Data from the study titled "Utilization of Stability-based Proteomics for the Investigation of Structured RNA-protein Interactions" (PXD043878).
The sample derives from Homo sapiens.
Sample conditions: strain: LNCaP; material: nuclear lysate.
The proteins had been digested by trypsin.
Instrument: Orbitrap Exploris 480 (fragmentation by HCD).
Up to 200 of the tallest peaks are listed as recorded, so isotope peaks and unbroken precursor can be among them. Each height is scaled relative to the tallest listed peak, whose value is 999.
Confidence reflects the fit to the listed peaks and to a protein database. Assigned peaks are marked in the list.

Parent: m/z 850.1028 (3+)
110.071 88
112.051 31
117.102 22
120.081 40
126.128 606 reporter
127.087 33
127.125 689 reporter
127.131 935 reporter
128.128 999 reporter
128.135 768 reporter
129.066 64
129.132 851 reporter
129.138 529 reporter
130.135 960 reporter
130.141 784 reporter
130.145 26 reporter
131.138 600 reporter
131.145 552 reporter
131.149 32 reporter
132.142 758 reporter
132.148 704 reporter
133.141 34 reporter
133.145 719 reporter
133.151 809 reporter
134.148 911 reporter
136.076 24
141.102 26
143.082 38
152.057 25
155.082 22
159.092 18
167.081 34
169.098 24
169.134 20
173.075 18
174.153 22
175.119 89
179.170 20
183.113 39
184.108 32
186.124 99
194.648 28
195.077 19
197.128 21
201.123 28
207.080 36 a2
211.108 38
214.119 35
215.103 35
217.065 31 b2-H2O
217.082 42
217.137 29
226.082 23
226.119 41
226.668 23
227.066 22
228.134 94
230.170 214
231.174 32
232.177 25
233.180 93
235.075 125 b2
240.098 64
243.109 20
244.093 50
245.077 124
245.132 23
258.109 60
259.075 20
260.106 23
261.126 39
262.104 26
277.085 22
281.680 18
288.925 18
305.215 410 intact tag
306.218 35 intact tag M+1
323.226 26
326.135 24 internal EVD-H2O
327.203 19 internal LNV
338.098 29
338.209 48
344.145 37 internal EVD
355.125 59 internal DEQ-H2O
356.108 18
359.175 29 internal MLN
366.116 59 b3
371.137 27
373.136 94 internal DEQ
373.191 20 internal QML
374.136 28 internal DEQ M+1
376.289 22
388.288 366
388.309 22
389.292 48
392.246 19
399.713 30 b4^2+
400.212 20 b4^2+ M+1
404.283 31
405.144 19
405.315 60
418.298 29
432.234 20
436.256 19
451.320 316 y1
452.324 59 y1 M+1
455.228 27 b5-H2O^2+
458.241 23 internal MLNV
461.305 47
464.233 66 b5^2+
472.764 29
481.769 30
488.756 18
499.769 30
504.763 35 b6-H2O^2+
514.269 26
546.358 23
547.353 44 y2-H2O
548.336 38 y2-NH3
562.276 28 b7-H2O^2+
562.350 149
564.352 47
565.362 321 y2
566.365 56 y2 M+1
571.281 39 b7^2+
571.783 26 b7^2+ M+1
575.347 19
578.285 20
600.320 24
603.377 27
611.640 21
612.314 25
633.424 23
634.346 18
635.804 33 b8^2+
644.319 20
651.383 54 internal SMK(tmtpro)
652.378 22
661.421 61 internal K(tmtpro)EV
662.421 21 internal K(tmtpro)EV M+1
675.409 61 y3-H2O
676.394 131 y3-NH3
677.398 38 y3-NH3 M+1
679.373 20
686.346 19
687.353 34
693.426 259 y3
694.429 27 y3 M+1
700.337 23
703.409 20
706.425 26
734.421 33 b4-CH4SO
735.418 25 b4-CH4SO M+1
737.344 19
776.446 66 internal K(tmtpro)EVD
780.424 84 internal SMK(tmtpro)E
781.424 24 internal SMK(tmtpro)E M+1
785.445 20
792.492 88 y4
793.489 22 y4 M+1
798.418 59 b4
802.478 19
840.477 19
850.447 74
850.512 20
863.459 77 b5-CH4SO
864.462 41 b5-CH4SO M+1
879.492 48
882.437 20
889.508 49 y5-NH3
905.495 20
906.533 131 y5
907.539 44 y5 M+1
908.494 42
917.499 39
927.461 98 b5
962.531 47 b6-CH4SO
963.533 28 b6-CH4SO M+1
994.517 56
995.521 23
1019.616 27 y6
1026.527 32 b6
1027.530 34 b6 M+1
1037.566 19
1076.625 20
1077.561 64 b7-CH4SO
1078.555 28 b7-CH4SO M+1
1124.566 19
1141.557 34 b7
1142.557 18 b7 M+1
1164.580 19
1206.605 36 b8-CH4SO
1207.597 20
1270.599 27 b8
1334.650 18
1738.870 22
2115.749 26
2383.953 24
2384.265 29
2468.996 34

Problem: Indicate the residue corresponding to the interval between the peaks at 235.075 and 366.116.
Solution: Gap 131.041: methionine (M), residue mass 131.040.

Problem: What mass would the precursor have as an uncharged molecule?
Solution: Neutral mass = 3 × (m/z − 1.00728) = 2547.287 Da.

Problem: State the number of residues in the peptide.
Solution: 16 amino acid residues.

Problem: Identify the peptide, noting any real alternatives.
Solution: M(ox)SMK(tmtpro)EVDEQMLNVQNK(tmtpro) (99%)

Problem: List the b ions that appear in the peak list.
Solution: b2, b3, b4, b5, b6, b7 and b8.

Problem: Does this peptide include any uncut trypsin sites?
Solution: 1 left uncut: after K4.

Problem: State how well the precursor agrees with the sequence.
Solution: m/z calculated: 850.1070. Resulting error: -5.0 ppm.